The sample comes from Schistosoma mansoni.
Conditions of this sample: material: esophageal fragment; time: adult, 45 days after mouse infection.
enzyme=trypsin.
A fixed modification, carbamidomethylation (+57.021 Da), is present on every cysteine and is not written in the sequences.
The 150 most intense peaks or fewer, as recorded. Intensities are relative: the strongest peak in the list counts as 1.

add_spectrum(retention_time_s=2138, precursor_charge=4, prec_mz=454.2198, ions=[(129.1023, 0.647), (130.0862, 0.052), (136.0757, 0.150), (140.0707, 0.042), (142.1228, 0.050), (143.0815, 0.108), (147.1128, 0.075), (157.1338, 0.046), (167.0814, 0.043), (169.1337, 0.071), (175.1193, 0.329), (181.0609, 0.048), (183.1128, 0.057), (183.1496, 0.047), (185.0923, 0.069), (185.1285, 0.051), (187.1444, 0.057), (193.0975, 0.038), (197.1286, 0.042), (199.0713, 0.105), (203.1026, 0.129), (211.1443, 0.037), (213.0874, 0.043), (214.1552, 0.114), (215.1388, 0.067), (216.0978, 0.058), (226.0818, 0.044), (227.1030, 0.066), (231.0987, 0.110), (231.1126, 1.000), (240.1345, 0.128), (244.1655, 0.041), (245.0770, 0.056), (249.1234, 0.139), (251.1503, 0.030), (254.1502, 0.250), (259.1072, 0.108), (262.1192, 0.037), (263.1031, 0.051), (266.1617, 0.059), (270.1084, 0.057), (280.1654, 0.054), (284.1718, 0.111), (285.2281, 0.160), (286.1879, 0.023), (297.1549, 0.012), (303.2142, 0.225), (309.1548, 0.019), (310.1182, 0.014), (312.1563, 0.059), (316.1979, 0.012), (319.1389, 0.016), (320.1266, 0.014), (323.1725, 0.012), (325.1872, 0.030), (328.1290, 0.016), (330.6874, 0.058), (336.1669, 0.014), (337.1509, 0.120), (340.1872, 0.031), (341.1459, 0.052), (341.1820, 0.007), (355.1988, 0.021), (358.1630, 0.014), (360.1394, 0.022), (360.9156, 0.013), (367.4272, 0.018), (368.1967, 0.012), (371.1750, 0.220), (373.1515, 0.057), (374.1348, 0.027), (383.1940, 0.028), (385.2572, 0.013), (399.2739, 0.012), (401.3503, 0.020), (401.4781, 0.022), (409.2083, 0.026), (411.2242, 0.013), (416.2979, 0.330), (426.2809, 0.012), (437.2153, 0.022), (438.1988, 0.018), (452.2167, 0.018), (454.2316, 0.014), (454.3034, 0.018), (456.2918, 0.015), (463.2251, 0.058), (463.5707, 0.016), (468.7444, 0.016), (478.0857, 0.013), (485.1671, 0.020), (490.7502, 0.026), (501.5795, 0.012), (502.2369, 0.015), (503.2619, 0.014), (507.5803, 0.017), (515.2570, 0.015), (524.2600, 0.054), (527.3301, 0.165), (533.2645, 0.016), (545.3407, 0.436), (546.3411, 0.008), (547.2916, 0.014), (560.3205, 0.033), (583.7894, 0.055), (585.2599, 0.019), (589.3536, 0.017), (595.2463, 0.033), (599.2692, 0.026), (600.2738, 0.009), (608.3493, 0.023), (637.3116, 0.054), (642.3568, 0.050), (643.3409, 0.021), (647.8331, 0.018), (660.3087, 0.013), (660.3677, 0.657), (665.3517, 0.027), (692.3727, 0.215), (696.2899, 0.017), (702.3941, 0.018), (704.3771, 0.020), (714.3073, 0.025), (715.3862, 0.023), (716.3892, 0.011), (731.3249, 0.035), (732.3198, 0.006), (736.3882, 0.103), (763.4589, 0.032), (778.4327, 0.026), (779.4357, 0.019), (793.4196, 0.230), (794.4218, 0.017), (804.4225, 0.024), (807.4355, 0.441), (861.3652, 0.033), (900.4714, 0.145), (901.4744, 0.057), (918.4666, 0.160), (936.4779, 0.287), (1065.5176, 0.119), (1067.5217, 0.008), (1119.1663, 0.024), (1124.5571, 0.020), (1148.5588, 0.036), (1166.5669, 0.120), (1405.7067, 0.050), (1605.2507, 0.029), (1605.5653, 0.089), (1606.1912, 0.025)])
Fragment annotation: 175.1193: y1+ +R, 303.2142: y2+ +K, 416.2979: y3+ +L, 545.3407: y4+ +E, 660.3677: y5+ +D, 330.6874: y5++, 807.4355: y6+ +F, 936.4779: y7+ +E, 468.7444: y7++, 1065.5176: y8+ +E, 533.2645: y8++, 1166.5669: y9+ +T, 583.7894: y9++, 647.8331: y10++ +K, 286.1879: y2-NH3+, 399.2739: y3-NH3+, 527.3301: y4-H2O+, 642.3568: y5-H2O+, 643.3409: y5-NH3+, 918.4666: y7-H2O+, 524.2600: y8-H2O++, 1148.5588: y9-H2O+, 1405.7067: y11-H2O+, 259.1072: b2-H2O+, 373.1515: b3-H2O+, 374.1348: b3-NH3+, 861.3652: b7-NH3+, 249.1234: a2+, 358.1630: int. DEL, 360.1394: int. TEE, 546.3411: y4+ iso1
Suggested sequence: EFNEKTEEFDELKR
Match confidence: secure
Lower-ranked matches: none close
Molecular formula: C79H120N20O29 | Share of listed intensity explained: 36% | Backbone bonds with an ion: 10 of 13 | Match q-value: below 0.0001 | Protein's organism: Schistosoma mansoni | Neutral mass: 1812.850 Da